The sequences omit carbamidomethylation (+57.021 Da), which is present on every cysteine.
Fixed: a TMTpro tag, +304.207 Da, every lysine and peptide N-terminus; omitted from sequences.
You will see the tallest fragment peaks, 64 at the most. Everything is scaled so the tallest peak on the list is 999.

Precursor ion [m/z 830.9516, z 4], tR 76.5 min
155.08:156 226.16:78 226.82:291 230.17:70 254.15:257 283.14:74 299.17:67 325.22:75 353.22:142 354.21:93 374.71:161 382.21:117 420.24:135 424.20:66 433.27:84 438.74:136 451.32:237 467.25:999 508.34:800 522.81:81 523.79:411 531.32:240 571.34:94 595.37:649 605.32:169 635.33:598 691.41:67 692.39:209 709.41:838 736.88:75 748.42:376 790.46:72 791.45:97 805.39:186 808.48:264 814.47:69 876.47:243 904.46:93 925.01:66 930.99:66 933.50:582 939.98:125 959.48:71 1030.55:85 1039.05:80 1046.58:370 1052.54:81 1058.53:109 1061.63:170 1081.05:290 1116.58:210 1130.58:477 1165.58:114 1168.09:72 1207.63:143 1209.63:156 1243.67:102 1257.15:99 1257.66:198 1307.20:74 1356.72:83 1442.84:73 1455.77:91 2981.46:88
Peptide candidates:
1. DSQIQGLYFVGAGTHPGAGVPGVVNSGK: almost certain, 99%
Formula: C136[13C]14H236N36[15N]4O44 | Precursor mass error: -1.1 ppm | Share of listed intensity explained: 66% | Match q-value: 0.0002 | Protein's organism: Bdellovibrio bacteriovorus | Residues the ladder does not order: S2-Q3, G11-H15, P16-A18, P21-G22
Annotation: 155.08 (internal PG) | 254.15 (internal GVP) | 299.17 (internal IQG) | 353.22 (internal VPGV) | 382.21 (internal PGAGV) | 420.24 (b1) | 451.32 (y1) | 508.34 (y2) | 522.81 (y8-17^2) | 531.32 (y8^2) | 595.37 (y3) | 635.33 (b3) | 691.41 (y4-18) | 692.39 (y4-17) | 709.41 (y4) | 748.42 (b4) | 791.45 (y5-17) | 808.48 (y5) | 876.47 (b5) | 930.99 (b15-18^2) | 933.50 (b6) | 939.98 (b15^2) | 1046.58 (b7) | 1052.54 (b18^2) | 1061.63 (y8) | 1081.05 (b19^2) | 1130.58 (b20^2) | 1207.63 (b22^2) | 1209.63 (b8) | 1257.15 (b23^2) | 1257.66 (b23^2 M+1) | 1356.72 (b9) | 1455.77 (b10)

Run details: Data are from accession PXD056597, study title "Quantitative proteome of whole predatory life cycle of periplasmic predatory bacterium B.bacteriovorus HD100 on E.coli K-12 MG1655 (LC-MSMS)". Sample species: Bdellovibrio bacteriovorus HD100. Sample conditions: strain: HD100 and K-12 MG1655; material: cell pellet; genotype: wild type; medium: Ca/HEPES buffer. The protease here was trypsin. Instrument | Orbitrap Fusion Lumos.